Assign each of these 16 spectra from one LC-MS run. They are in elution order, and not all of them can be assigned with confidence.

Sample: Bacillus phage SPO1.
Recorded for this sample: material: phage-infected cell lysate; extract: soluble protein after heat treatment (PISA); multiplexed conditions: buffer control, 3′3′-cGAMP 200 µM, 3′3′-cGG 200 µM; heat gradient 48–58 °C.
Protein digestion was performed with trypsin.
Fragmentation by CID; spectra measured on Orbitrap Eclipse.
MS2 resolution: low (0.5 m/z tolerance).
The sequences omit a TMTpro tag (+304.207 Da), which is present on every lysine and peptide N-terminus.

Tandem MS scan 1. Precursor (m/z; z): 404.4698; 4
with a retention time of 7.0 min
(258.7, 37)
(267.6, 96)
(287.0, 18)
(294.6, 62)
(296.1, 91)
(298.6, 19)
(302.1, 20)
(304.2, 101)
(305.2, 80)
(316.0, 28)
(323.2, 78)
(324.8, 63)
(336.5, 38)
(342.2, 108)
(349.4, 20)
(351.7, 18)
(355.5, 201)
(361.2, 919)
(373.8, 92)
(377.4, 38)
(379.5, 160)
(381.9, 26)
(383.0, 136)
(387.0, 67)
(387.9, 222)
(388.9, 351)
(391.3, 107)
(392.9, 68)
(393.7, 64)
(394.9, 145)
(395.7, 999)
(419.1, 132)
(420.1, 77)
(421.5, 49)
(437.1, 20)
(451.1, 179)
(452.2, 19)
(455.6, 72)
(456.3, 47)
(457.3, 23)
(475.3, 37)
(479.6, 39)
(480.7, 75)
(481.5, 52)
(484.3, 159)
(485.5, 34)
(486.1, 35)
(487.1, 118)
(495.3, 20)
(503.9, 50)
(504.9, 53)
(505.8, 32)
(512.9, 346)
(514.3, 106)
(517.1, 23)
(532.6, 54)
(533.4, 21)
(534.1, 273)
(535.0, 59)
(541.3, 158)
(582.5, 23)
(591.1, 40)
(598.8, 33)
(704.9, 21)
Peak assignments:
- y8^3, 361.2
- b9^3, 388.9
- y7^2, 512.9
- b2, 534.1
- y1, 451.1
- y6^2, 484.3
- y8^2, 541.3
- b1, 419.1
- y7^3, 342.2
- a1, 391.3
- b8^2, 514.3
- y5^3, 304.2
- b2 iso1, 535.0
- b3, 591.1
- y1 iso1, 452.2
Candidates, best first:
1. NN[Deamidated]GGGHANHK 0.90
2. N[Deamidated]NGGGHANHK 0.05

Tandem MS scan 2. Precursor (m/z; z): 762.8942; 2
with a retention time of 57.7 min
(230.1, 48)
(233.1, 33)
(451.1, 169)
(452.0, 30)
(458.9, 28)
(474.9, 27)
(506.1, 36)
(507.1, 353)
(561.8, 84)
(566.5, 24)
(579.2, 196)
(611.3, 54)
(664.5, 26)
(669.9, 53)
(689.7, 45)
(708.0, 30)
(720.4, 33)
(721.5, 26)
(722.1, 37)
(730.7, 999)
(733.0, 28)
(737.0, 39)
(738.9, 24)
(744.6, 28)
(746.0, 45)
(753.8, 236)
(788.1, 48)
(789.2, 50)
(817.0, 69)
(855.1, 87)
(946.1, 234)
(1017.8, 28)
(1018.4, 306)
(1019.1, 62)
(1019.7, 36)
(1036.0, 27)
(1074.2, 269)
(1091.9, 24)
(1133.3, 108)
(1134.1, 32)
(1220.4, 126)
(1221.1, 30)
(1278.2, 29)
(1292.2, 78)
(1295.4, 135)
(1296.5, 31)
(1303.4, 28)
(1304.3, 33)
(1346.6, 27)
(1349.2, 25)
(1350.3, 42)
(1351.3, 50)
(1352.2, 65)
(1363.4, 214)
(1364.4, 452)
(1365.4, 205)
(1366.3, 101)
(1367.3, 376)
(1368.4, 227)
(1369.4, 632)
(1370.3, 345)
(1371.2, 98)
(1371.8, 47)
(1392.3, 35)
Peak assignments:
- b2, 507.1
- y5, 1018.4
- b6, 1074.2
- parent-H2O^2, 753.8
- b5, 946.1
- y2, 579.2
- y1, 451.1
- y6, 1133.3
- y4, 855.1
- b4, 817.0
- b3, 669.9
- a4, 789.2
- y6 iso1, 1134.1
- y1 iso1, 452.0
Candidates, best first:
1. SDM[Dioxidation]FEQK 0.90

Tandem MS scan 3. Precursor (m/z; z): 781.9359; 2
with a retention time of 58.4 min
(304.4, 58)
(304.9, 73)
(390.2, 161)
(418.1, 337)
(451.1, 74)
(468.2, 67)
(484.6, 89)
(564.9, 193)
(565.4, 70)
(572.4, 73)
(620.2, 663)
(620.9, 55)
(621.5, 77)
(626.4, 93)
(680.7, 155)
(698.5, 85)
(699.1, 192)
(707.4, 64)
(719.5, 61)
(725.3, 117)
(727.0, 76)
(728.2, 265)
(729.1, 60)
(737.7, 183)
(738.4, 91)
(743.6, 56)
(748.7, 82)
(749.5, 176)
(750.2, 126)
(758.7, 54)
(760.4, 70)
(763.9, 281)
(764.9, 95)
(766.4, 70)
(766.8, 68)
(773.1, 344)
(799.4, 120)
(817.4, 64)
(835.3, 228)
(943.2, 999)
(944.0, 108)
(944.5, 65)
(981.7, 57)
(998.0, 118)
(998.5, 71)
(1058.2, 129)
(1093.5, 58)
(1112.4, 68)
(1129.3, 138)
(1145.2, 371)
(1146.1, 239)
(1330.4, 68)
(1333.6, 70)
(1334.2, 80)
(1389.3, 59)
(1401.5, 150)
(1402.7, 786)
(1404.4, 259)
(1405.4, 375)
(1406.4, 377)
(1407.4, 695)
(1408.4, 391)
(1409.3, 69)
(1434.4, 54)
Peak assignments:
- y5, 943.2
- b3, 620.2
- y7, 1145.2
- parent-H2O^2, 773.1
- b1, 418.1
- y3, 728.2
- y7 iso1, 1146.1
- b5, 835.3
- a1, 390.2
- y6, 1058.2
- y5 iso1, 944.0
- y1, 451.1
- b6, 998.5
- y2, 565.4
- b7, 1112.4
- b4, 707.4
- b5-H2O, 817.4
- y3 iso1, 729.1
Candidates, best first:
1. ISDSQYNK 0.99

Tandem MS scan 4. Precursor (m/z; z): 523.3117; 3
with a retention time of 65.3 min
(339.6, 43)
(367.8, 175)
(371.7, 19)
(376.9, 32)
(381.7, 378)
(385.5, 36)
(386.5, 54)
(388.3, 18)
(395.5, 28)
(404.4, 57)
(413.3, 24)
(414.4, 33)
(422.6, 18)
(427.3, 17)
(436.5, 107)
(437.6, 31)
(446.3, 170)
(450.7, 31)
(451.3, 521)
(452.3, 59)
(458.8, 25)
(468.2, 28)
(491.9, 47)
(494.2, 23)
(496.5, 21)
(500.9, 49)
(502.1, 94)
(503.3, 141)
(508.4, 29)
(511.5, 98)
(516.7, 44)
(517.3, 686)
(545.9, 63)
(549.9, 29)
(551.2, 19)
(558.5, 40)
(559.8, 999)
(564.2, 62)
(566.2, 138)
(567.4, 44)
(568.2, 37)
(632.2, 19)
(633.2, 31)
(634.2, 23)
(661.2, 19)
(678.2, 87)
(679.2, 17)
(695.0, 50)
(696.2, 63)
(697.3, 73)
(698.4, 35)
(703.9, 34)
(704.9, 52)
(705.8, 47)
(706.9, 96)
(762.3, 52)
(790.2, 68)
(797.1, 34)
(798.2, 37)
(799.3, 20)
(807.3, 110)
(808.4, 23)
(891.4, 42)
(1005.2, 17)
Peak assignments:
- b7^2, 559.8
- parent-H2O^3, 517.3
- y1, 451.3
- y5^2, 446.3
- y6^2, 503.3
- b5-H2O^2, 436.5
- b4, 790.2
- y2, 564.2
- y1 iso1, 452.3
- y5, 891.4
Candidates, best first:
1. EQ[Deamidated]NLVDIK 0.40
2. EQN[Deamidated]LVDIK 0.35
3. ADEGIVEVK 0.10

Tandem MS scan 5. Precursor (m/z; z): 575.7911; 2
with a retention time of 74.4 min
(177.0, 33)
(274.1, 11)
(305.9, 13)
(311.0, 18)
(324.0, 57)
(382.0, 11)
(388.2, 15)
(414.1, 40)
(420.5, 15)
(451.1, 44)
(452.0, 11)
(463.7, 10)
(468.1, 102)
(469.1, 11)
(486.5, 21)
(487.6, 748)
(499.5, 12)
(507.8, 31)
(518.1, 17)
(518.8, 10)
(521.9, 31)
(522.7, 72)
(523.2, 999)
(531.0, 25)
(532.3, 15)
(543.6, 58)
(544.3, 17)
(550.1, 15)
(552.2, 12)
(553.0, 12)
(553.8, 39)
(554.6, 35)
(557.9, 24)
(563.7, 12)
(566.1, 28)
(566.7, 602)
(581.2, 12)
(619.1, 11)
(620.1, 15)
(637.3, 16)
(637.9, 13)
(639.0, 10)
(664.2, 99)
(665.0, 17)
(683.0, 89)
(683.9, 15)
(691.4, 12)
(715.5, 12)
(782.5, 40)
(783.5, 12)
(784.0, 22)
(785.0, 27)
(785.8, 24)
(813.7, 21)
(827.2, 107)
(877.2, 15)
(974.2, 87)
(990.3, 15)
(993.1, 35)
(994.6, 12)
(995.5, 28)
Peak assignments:
- parent-H2O^2, 566.7
- b4, 827.2
- b1, 468.1
- b3, 664.2
- y6, 683.0
- b5, 974.2
- y3, 324.0
- y2, 177.0
- b3 iso1, 665.0
- y6 iso1, 683.9
Candidates, best first:
1. YPVYM[Oxidation]AS 0.90

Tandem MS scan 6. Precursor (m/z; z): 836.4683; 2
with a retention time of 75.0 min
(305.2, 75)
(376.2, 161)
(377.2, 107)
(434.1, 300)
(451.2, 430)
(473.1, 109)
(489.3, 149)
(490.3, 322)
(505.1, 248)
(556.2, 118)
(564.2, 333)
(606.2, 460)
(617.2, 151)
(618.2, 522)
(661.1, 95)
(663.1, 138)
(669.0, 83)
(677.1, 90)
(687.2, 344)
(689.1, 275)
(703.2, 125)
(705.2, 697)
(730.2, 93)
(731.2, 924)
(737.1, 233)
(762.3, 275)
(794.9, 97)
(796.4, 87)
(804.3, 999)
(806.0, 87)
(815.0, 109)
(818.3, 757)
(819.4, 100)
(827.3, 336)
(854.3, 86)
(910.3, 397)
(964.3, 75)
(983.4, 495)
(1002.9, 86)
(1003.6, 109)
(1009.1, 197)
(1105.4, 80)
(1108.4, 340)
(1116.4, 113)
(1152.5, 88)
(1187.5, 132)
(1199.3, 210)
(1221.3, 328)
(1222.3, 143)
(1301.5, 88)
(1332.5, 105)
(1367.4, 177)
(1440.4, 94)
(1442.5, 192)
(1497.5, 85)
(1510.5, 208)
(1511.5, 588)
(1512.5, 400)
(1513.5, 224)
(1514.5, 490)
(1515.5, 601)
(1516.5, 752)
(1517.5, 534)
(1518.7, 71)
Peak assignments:
- y11, 983.4
- parent-H2O^2, 827.3
- b10, 1187.5
- y6, 556.2
- b9, 1116.4
- b2, 473.1
- b8, 1003.6
- b12, 1301.5
Candidates, best first:
1. PASEGTGVIAGGPVR 0.50
2. other 0.50

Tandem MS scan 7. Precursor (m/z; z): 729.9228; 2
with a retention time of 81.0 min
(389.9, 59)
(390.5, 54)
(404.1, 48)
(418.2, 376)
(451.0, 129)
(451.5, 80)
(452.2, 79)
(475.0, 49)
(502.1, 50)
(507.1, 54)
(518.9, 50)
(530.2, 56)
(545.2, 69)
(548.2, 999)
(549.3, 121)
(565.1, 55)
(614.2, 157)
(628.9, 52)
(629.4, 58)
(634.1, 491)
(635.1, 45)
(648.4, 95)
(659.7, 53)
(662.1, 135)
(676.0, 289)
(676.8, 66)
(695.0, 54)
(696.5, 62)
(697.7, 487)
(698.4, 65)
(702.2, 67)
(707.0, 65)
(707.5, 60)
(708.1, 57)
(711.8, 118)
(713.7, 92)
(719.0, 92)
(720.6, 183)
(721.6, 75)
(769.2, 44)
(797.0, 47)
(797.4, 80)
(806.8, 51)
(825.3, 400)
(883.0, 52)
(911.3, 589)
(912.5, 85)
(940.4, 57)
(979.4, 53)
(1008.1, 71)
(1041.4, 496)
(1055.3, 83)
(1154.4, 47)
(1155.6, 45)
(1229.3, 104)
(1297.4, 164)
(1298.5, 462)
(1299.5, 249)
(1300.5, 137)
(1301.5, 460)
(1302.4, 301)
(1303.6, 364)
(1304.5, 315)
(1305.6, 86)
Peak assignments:
- y2, 548.2
- b5, 911.3
- y6, 1041.4
- b3, 634.1
- y4, 825.3
- b1, 418.2
- parent-H2O^2, 720.6
- y3, 662.1
- y1, 451.0
- y2 iso1, 549.3
- b4, 797.4
- y5, 940.4
- y2-H2O, 530.2
- b2-NH3, 502.1
- b3 iso1, 635.1
Candidates, best first:
1. ITDYNPK 0.99

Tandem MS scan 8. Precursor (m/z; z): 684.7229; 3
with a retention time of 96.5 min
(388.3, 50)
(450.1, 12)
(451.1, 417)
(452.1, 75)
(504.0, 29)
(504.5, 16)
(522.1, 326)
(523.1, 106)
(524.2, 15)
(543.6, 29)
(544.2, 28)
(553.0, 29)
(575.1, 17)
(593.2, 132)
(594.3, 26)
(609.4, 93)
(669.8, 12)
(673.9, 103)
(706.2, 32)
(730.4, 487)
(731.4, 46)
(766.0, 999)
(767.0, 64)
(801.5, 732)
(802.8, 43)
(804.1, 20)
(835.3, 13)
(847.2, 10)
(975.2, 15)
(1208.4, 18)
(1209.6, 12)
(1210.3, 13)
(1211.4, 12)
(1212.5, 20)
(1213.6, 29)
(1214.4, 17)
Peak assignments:
- b13^2, 766.0
- b14^2, 801.5
- b12^2, 730.4
- y1, 451.1
- y2, 522.1
- y3, 593.2
- y2 iso1, 523.1
- b11^2, 673.9
- b10^2, 609.4
- y1 iso1, 452.1
- y4, 706.2
- b9-H2O^2, 543.6
- b9^2, 553.0
- y3 iso1, 594.3
Candidates, best first:
1. GGAQGQATEIEIAAK 0.90

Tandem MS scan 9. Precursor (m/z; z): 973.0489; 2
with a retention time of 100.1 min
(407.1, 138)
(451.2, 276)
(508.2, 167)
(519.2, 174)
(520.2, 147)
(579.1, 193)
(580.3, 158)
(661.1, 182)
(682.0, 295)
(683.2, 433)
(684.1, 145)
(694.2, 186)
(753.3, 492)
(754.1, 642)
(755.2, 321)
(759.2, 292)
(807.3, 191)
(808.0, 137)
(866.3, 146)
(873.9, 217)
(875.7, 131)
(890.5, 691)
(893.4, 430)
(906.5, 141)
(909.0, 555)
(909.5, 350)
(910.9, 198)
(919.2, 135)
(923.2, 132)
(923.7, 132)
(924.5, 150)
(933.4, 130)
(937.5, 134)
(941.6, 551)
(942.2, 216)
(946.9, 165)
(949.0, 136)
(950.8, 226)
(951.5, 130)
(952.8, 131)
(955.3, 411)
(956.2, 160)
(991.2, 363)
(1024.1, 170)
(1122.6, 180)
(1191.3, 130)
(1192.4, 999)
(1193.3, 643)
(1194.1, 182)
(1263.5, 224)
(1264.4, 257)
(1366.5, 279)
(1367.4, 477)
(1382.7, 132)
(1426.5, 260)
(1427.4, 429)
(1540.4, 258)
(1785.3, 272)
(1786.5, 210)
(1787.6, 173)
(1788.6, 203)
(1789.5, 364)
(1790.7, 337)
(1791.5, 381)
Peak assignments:
- b4, 753.3
- b3, 682.0
- y1, 451.2
- y2, 579.1
- y3, 694.2
- b2, 519.2
- y8, 1191.3
Candidates, best first:
1. TIYAPATVEDQK with an M+1 precursor 0.20
2. TIYAPATVEDQ[Deamidated]K 0.20
3. other 0.60

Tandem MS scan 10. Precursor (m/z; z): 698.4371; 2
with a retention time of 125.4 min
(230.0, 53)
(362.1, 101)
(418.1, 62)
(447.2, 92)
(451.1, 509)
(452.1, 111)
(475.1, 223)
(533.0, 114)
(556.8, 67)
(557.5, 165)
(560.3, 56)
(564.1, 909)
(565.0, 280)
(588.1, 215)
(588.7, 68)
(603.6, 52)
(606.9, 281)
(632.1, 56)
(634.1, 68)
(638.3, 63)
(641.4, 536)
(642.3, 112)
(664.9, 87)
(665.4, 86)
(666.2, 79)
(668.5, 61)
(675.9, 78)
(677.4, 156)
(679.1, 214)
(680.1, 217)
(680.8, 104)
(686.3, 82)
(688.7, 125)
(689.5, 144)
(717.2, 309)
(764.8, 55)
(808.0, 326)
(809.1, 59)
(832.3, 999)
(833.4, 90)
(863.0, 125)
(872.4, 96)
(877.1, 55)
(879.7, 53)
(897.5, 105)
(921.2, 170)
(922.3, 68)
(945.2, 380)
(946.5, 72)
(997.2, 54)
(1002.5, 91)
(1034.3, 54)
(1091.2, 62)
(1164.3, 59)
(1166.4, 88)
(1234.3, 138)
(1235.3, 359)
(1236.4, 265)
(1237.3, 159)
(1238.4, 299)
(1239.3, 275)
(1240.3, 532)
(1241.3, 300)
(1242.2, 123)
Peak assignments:
- b5, 832.3
- y2, 564.1
- y1, 451.1
- b6, 945.2
- y4, 808.0
- b4, 717.2
- y2 iso1, 565.0
- b2, 475.1
- b3, 588.1
- y3, 679.1
- y5, 921.2
- parent-H2O^2, 689.5
- y1 iso1, 452.1
- b1, 362.1
- a2, 447.2
- b5 iso1, 833.4
- y5 iso1, 922.3
- y4 iso1, 809.1
- a3, 560.3
- y6, 1034.3
Candidates, best first:
1. GLIEDIK 0.98

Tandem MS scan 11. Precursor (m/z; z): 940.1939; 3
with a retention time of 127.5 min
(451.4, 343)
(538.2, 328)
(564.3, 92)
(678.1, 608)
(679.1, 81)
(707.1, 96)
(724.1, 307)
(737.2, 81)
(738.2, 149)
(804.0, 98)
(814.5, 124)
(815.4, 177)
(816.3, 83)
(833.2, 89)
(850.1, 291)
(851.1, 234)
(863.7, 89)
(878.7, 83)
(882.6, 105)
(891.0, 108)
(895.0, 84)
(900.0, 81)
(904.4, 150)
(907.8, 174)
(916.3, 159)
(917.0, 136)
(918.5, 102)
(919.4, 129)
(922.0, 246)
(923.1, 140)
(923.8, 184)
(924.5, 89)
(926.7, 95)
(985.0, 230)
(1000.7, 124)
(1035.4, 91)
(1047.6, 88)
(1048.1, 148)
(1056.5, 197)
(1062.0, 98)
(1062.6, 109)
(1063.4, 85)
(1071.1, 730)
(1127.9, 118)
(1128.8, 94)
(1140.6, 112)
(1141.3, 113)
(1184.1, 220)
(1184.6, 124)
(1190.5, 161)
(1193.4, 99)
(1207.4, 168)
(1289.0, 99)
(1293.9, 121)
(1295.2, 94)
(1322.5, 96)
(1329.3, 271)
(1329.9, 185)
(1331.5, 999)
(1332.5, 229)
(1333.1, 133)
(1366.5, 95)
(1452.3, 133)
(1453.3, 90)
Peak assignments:
- y14^2, 1071.1
- b3, 678.1
- y1, 451.4
- y2, 538.2
- y4, 724.1
- b5, 850.1
- y12^2, 985.0
- b8, 1190.5
- b13^2, 1048.1
- b15^2, 1141.3
- y16^2, 1193.4
- y7, 1366.5
- b5-NH3, 833.2
- b3 iso1, 679.1
Candidates, best first:
1. EEN[Deamidated]GDIVQVYKPIGESK 0.95

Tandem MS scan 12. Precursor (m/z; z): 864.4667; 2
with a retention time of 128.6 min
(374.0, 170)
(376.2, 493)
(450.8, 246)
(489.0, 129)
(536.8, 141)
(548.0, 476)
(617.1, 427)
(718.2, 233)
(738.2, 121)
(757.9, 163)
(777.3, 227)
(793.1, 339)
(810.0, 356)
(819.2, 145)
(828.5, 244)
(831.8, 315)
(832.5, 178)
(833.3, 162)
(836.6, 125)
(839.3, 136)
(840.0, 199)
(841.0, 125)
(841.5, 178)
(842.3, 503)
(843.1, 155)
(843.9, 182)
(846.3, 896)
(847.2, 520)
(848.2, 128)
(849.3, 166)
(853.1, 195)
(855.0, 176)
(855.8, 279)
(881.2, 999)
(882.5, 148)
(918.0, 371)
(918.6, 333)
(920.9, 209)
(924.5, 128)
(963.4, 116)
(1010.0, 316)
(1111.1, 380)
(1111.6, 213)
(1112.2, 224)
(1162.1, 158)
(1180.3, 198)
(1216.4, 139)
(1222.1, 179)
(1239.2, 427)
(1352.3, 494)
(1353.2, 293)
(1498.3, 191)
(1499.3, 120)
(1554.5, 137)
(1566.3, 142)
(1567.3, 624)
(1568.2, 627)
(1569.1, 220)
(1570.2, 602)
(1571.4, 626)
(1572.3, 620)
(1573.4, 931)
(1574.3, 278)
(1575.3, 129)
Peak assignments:
- y7, 881.2
- y11, 1352.3
- b3, 617.1
- y10, 1239.2
- y9, 1111.1
- y6, 810.0
- y8, 1010.0
- y11 iso1, 1353.2
- b4, 718.2
- parent-H2O^2, 855.0
- a5, 819.2
- b2, 489.0
Candidates, best first:
1. ALQTEAPFEYVR 0.99

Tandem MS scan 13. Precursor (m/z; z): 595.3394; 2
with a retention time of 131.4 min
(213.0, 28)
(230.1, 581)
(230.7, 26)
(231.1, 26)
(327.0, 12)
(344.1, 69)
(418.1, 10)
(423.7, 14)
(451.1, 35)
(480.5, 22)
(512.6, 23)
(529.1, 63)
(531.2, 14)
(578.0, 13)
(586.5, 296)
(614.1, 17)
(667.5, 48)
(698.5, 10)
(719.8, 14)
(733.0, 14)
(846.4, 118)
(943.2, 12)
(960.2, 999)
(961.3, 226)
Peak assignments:
- b6, 960.2
- y2, 230.1
- parent-H2O^2, 586.5
- b6 iso1, 961.3
- b5, 846.4
- y3, 344.1
- y2-NH3, 213.0
- b2, 531.2
Candidates, best first:
1. ILSDLNPN 0.99

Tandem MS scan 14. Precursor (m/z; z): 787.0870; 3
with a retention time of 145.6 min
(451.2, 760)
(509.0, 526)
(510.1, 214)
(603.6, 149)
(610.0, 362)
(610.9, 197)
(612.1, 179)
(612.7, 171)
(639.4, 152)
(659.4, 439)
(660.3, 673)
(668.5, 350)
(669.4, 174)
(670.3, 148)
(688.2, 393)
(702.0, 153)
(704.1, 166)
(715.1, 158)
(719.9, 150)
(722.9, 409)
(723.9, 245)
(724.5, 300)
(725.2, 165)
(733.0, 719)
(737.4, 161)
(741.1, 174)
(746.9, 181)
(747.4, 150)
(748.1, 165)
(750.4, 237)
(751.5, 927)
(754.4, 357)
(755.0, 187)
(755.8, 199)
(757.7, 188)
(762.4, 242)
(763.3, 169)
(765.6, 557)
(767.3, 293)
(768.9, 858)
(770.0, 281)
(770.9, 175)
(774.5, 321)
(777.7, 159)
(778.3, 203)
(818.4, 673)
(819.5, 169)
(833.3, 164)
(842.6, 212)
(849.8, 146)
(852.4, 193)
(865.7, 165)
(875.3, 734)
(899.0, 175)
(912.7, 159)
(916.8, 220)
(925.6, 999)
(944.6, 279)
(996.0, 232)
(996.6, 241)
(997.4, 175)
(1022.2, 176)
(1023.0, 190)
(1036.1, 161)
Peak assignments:
- b15^2, 925.6
- b11^2, 733.0
- b13^2, 818.4
- y4, 509.0
- y6, 722.9
- y5, 610.0
- b10^2, 668.5
- y6 iso1, 723.9
- y4 iso1, 510.1
- y9, 1022.2
Candidates, best first:
1. VTVSTDTNTIEIGITGYNR with an M+1 precursor 0.60
2. other 0.40

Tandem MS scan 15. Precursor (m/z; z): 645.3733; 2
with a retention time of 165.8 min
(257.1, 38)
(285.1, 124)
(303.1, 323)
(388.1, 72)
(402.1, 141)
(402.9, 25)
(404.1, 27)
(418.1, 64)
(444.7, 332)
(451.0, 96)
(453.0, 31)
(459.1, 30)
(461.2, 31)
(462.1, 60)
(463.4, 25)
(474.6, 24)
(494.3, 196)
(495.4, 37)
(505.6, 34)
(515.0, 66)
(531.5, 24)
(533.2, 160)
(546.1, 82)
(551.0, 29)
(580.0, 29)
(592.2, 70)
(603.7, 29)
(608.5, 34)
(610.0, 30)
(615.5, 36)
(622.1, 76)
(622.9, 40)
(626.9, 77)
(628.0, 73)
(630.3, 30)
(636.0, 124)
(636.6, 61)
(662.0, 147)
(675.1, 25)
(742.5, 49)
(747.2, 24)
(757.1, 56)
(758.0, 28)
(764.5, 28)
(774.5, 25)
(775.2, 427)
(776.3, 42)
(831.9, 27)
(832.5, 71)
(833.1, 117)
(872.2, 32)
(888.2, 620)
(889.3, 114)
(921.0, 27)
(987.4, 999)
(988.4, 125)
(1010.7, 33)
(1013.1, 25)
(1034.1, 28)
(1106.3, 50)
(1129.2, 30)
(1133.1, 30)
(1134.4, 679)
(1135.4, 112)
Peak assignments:
- b6, 987.4
- b7, 1134.4
- b5, 888.2
- b4, 775.2
- y2, 303.1
- b2, 533.2
- b3, 662.0
- y3, 402.1
- b6 iso1, 988.4
- parent-H2O^2, 636.0
- y2-H2O, 285.1
- b5 iso1, 889.3
- b7 iso1, 1135.4
- b1, 418.1
- b4 iso1, 776.3
- y7, 872.2
Candidates, best first:
1. IDEIIVFH 0.99

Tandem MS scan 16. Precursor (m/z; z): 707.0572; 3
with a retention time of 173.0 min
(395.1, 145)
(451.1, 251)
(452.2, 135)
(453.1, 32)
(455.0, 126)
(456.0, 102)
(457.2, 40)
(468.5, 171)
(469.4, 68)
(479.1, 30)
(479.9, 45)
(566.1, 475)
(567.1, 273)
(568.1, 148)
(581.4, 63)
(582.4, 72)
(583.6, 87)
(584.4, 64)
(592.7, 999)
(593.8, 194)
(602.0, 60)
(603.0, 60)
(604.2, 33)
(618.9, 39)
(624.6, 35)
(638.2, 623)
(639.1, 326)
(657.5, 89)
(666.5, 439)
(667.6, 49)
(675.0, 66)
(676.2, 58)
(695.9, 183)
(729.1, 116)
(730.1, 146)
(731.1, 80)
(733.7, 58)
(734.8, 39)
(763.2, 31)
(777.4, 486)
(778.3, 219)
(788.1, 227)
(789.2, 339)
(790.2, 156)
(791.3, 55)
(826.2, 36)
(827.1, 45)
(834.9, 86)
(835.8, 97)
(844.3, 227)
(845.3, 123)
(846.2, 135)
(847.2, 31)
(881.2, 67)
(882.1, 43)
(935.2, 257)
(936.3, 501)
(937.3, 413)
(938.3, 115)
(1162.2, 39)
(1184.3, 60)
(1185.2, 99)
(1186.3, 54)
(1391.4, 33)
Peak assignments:
- y7^2, 592.7
- b8^2, 638.2
- b5, 936.3
- b10^2, 777.4
- y2, 566.1
- b4, 789.2
- y1, 451.1
- y4, 844.3
- b9^2, 695.9
- b4 iso1, 790.2
- b4^2, 395.1
- y4 iso1, 845.3
- y3, 729.1
- y7-NH3^2 or y7-H2O^2, 583.6
- b11^2, 834.9
- b3, 676.2
- y5^2, 479.1
Candidates, best first:
1. EQ[Deamidated]LIFPEIDYDK 0.70
2. EQLIFPEIDYDK with an M+1 precursor 0.20